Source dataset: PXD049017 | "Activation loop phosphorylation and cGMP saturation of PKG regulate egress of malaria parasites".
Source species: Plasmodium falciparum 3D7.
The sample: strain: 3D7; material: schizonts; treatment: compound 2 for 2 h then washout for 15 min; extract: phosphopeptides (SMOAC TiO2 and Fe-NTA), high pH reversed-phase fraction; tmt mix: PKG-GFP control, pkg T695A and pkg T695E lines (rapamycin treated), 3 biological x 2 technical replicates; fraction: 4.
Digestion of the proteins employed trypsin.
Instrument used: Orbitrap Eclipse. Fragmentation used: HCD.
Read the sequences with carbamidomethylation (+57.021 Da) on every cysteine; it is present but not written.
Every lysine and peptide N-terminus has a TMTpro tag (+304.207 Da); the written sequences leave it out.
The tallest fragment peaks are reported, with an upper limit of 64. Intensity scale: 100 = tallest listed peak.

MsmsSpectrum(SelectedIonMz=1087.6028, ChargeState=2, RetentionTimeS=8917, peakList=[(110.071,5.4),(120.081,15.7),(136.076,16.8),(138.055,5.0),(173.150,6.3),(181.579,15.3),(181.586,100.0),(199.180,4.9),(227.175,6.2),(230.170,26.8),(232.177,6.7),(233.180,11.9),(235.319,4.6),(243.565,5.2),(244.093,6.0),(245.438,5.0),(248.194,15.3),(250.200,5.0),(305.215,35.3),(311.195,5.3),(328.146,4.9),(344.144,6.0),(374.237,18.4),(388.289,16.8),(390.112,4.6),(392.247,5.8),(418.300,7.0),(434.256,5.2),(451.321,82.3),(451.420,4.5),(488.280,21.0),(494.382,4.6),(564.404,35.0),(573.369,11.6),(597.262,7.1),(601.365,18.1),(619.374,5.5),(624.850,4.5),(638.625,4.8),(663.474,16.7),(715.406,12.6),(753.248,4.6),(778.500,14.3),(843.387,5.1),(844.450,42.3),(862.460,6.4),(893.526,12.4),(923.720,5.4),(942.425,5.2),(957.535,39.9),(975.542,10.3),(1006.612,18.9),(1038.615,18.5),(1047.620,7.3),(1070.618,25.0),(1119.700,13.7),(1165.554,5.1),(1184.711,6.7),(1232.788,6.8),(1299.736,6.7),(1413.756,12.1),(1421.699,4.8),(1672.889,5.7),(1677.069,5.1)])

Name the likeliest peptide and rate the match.
S(+79.97)NINEIIIDDVIK (99%)

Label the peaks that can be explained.
451.321 = y1, 564.404 = y2, 663.474 = y3, 778.500 = y4, 893.526 = y5, 1006.612 = y6, 1119.700 = y7, 1232.788 = y8, 942.425 = b5, 488.280 = b2-H3PO4, 601.365 = b3-H3PO4, 715.406 = b4-H3PO4, 844.450 = b5-H3PO4, 957.535 = b6-H3PO4, 1070.618 = b7-H3PO4, 1413.756 = b10-H3PO4, 1038.615 = prec-H3PO4^2, 199.180 = internal-II-CO, 227.175 = internal-II, 244.093 = internal-NE, 344.144 = internal-IDD, 305.215 = tag ion

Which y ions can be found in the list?
y1, y2, y3, y4, y5, y6, y7 and y8.

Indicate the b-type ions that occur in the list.
b5.

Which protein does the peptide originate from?
DNA repair protein RAD5, putative (PF3D7_1343400, Q8IDQ5), residues 496 to 508.

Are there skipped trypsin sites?
Missed sites: 0.